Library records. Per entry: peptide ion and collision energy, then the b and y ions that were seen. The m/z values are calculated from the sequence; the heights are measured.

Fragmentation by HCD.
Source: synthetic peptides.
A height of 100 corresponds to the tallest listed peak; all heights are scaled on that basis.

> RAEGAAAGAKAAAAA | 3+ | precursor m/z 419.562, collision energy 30
161.09 57 y2+
228.15 5 b2+
232.13 1 y3+
278.65 4 b6++
314.16 3 b7++
342.67 3 b8++
378.19 3 b9++
442.24 4 b10++
450.75 5 y12++
477.76 78 b11++
485.25 35 b5+
502.30 9 y6+
513.28 86 b12++
548.80 47 b13++
556.28 100 b6+
573.34 6 y7+
584.32 12 b14++
627.32 42 b7+
630.36 22 y8+
684.34 29 b8+
701.39 6 y9+
755.38 92 b9+
883.47 17 b10+
900.49 3 y12+
954.51 9 b11+
1025.55 3 b12+

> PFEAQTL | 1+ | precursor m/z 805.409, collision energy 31
132.10 8 y1+
233.15 7 y2+
245.13 74 b2+
361.21 5 y3+
374.17 100 b3+
432.25 2 y4+
445.21 61 b4+
561.29 2 y5+
573.27 30 b5+
674.31 8 b6+

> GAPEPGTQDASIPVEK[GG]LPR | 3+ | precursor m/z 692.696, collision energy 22
129.07 2 b2+
175.12 1 y1+
226.12 4 b3+
272.17 7 y2+
355.16 14 b4+
378.72 2 y5++
385.26 3 y3+
476.78 100 y7++
533.32 5 y8++
610.28 2 b7+
627.39 5 y4+
756.44 10 y5+
784.43 1 y13++
812.94 2 y14++
855.50 5 y6+
861.46 81 y15++
925.98 3 y16++
952.56 64 y7+
974.51 10 y17++
1011.44 8 b11+
1065.64 1 y8+
1124.52 11 b12+
1152.67 2 y9+

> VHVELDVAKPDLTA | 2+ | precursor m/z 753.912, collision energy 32
191.10 4 y2+
237.13 100 b2+
304.19 1 y3+
336.20 38 b3+
465.25 16 b4+
516.27 19 y5+
578.33 6 b5+
602.32 2 b11++
644.36 11 y6+
658.86 1 b12++
693.36 14 b6+
704.38 12 y13++
709.39 1 b13++
715.40 7 y7+
792.43 9 b7+
814.47 5 y8+
863.46 9 b8+
929.49 6 y9+
991.56 2 b9+
1042.58 5 y10+
1171.62 11 y11+
1270.69 15 y12+

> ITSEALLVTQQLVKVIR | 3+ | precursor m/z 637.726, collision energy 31
175.12 18 y1+
215.14 47 b2+
288.20 4 y2+
387.27 4 y3+
502.25 13 b5+
515.37 12 y4+
542.85 31 y9++
592.38 39 y10++
614.43 12 y5+
615.33 3 b6+
648.92 51 y11++
705.46 35 y12++
727.52 5 y6+
740.98 32 y13++
805.50 17 y14++
849.02 100 y15++
855.58 14 y7+
899.54 53 y16++
983.64 13 y8+
1084.68 36 y9+
1183.75 20 y10+
1296.84 12 y11+

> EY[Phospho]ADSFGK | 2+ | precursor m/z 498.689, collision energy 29
147.11 21 y1+
204.13 100 y2+
351.20 46 y3+
373.08 7 b2+
438.23 73 y4+
553.26 47 y5+
559.14 1 b4+
624.30 63 y6+
867.33 15 y7+

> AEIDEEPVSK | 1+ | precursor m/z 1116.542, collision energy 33
147.11 3 y1+
201.09 13 b2+
234.14 31 y2+
314.17 2 b3+
333.21 3 y3+
429.20 8 b4+
430.27 100 y4+
558.24 9 b5+
559.31 11 y5+
687.28 8 b6+
688.35 8 y6+
784.34 4 b7+
803.38 6 y7+
883.40 3 b8+
916.46 4 y8+

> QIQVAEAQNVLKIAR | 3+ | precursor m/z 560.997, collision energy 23
242.15 12 b2+
370.21 5 b3+
471.30 5 y8++
506.82 19 y9++
571.34 38 y10++
600.42 2 y5+
606.86 100 y11++
656.39 50 y12++
720.42 52 y13++

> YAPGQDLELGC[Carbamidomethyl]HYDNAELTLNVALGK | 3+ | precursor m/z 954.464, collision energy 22
235.11 50 b2+
388.26 10 y4+
815.50 20 y8+
928.58 20 y9+
937.96 30 y17++
967.40 10 b17++
987.48 10 b9+
994.50 20 y18++
1057.63 10 y10+
1059.02 20 y19++
1115.56 20 y20++
1173.08 30 y21++
1265.62 20 y23++
1314.14 100 y24++

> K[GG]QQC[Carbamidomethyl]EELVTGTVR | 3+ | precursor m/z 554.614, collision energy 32
175.12 7 y1+
267.16 2 y5++
274.19 1 y2+
330.15 1 b4++
371.20 6 b2+
375.24 4 y3+
394.67 3 b5++
432.26 39 y4+
459.19 6 b6++
499.26 8 b3+
515.73 3 b7++
533.30 100 y5+
615.79 1 b9++
632.37 54 y6+
659.29 6 b4+
745.46 18 y7+
788.34 10 b5+
874.50 7 y8+
917.38 34 b6+
1003.54 1 y9+
1030.46 19 b7+
1129.53 1 b8+

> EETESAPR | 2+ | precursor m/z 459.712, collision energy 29
175.12 12 y1+
259.09 6 b2+
272.17 33 y2+
343.21 26 y3+
430.24 100 y4+
559.28 40 y5+
660.33 53 y6+